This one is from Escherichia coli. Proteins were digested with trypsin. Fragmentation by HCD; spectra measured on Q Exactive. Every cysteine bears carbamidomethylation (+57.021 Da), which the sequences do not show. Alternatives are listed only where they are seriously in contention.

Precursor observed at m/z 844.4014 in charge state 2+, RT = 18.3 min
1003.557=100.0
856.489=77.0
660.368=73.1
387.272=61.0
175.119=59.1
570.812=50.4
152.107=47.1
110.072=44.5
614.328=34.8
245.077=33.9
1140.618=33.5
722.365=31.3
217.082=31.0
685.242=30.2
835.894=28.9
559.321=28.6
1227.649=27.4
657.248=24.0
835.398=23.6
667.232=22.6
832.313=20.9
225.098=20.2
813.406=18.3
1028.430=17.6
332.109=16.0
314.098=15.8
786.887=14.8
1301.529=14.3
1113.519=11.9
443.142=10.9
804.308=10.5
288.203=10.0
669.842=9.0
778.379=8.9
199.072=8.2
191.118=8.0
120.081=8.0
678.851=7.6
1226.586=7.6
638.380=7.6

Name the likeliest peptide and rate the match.
DESESHFK[+68.0262]TGDVLR (prob. 99%)

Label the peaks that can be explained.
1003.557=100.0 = y8
856.489=77.0 = y7
660.368=73.1 = y6
387.272=61.0 = y3
175.119=59.1 = y1
570.812=50.4 = y9++
152.107=47.1 = ?
110.072=44.5 = Imm-H
614.328=34.8 = y10++
245.077=33.9 = b2
1140.618=33.5 = y9
722.365=31.3 = y12++
217.082=31.0 = a2
685.242=30.2 = b6
835.894=28.9 = precursor-NH3++
559.321=28.6 = y5
1227.649=27.4 = y10
657.248=24.0 = a6
835.398=23.6 = precursor-H2O++
667.232=22.6 = b6-H2O
832.313=20.9 = b7
225.098=20.2 = int. SH
813.406=18.3 = ?
1028.430=17.6 = b8
332.109=16.0 = b3
314.098=15.8 = b3-H2O
786.887=14.8 = y13++
1301.529=14.3 = b11
1113.519=11.9 = ?
443.142=10.9 = b4-H2O
804.308=10.5 = ?
288.203=10.0 = y2
669.842=9.0 = y11-H2O++
778.379=8.9 = y13-NH3++
199.072=8.2 = ?
191.118=8.0 = ?
120.081=8.0 = Imm-F
678.851=7.6 = y11++
1226.586=7.6 = ?
638.380=7.6 = ?

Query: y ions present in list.
y1, y2, y3, y5, y6, y7, y8, y9, y10, y11, y12 and y13.